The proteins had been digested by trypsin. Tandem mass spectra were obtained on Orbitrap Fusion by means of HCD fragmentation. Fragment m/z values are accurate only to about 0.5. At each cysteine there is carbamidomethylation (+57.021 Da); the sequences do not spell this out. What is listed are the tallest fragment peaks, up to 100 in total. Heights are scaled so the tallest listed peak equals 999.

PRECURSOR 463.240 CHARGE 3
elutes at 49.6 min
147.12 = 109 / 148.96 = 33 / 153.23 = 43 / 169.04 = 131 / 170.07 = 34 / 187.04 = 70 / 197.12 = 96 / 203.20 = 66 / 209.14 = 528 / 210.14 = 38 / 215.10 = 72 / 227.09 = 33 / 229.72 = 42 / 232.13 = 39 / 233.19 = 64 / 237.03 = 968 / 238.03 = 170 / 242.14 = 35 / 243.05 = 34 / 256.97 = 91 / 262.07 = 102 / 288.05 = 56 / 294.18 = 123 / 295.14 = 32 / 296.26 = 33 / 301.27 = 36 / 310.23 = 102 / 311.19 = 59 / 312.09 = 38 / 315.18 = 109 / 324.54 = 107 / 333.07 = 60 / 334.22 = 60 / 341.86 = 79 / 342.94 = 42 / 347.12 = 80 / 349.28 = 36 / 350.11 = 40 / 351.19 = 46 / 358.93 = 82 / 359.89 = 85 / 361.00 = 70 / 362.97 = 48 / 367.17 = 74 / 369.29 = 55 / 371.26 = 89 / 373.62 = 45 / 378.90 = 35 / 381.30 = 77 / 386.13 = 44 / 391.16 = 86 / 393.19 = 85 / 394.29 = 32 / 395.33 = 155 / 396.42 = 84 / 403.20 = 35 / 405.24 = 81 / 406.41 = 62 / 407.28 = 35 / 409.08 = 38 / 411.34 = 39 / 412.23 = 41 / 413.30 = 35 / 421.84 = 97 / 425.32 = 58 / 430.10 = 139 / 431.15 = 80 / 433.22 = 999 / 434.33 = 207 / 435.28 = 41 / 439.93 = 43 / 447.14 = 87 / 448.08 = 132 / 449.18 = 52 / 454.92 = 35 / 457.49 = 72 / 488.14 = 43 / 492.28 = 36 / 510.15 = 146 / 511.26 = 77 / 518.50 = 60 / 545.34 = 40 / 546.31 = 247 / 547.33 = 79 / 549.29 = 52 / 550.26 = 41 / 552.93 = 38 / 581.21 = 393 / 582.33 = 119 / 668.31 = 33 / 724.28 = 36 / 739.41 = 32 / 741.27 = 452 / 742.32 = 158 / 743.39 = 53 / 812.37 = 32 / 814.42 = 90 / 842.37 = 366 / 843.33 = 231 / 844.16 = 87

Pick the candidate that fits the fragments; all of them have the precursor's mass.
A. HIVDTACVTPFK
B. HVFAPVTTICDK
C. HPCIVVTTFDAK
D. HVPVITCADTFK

The answer is D, HVPVITCADTFK. How many b and y ions match? 10 for A, 6 for B, 7 for C and 15 for D.

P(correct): 99%
Peak labels: 147.12 y(1) | 294.18 y(2) | 510.15 y(4) | 581.21 y(5) | 741.27 y(6) | 371.26 y(6)++ | 842.37 y(7) | 421.84 y(7)++ | 237.03 b(2) | 433.22 b(4) | 546.31 b(5) | 315.18 b(6)-H2O++ | 209.14 a(2) | 405.24 a(4) | 395.33 y(3) or b(7)-H2O++ | 434.33 b(4) M+1 | 547.33 b(5) M+1 | 582.33 y(5) M+1 | 742.32 y(6) M+1 | 843.33 y(7) M+1